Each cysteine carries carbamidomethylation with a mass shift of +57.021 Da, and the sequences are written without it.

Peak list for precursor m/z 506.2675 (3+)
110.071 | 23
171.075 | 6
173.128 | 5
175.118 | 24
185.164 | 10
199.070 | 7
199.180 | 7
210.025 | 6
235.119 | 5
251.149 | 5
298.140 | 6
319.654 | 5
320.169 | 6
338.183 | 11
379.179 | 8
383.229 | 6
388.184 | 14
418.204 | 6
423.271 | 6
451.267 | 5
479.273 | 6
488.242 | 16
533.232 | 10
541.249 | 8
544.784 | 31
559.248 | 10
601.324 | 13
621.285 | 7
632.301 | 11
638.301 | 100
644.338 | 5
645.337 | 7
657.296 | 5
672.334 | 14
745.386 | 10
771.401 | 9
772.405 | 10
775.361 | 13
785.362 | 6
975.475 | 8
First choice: ESVILSLHPHNDR (99%)
Mods: none
Precursor error: +0.8 ppm
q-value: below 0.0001
Protein: 2-isopropylmalate synthase (leuA, P9WQB3)
Position in protein: 278-290
Organism: Mycobacterium tuberculosis
Stretches of unproven order: E1-V3, S6-L7, H10-D12
Identified fragments:
mz,ion
175.118,y1
541.249,y4
638.301,y5
319.654,y5++
775.361,y6
388.184,y6++
975.475,y8
488.242,y8++
544.784,y9++
601.324,y10++
379.179,y6-H2O++
199.070,b2-H2O
298.140,b3-H2O
235.119,internal HP
251.149,internal LH
338.183,internal SLH
451.267,internal LSLH
110.071,imm H

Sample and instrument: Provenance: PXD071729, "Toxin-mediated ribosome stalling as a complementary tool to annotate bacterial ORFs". Derived from Mycobacterium tuberculosis H37Rv. Proteins were cut into peptides with trypsin. For these measurements the instrument was Orbitrap Eclipse.